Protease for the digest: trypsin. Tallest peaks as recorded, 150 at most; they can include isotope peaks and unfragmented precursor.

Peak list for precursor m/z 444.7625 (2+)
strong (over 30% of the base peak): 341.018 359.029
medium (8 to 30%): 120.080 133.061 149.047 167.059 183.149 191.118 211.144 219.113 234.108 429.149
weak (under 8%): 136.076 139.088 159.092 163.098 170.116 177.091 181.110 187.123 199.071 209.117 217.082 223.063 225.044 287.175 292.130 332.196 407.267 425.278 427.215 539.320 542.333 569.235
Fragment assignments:
y1 +N: 133.061
y2 +T: 234.108
b2 +AF: 219.113
b3 +L: 332.196
b5 +PL: 542.333
y2-NH3: 217.082
y5-H2O: 539.320
a2: 191.118
internal-PLLT: 425.278
immonium F: 120.080
Interpretation: AFLPLLTN
Match probability: 99%
Mods: none
Formula: C43H69N9O11
Calculated mass: 887.5117 Da
Precursor error: -1.4 ppm
Intensity explained: 25%
Backbone bonds with an ion: 5 of 7
Precursor neutral mass: 887.510 Da
Termini: one end was not made by the enzyme
Order not shown by the fragments: A1-F2, P4-L5